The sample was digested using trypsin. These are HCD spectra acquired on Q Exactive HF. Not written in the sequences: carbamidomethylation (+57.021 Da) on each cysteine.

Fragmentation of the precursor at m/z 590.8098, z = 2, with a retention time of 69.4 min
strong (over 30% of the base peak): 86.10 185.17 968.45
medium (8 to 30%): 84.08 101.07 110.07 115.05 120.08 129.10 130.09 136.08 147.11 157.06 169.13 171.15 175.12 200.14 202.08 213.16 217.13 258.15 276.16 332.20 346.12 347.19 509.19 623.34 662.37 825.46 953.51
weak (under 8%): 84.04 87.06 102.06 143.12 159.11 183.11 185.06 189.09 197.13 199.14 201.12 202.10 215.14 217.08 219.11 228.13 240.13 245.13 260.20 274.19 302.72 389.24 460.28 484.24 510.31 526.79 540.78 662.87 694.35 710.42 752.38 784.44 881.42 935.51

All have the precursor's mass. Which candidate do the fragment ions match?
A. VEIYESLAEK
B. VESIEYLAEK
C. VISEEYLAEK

Pick C, VISEEYLAEK. How many b and y ions does each candidate match? 4 for A, 6 for B and 9 for C.

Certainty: 99%
Annotated peaks: 185.17 is a_2; 86.10 is imm(L/I); 968.45 is y_8; 147.11 is y_1; 213.16 is b_2; 129.10 is y_1-H2O; 347.19 is y_3; 346.12 is internal SEE; 130.09 is y_1-NH3; 84.08 is imm(K-NH3); 258.15 is y_2-H2O; 276.16 is y_2; 509.19 is internal SEEY; 623.34 is y_5; 136.08 is imm(Y); 217.08 is internal SE; 201.12 is internal IS; 84.04 is imm(E-H2O); 102.06 is imm(E); 752.38 is y_6; 183.11 is internal IS-H2O; 881.42 is y_7; 189.09 is internal SE-CO; 460.28 is y_4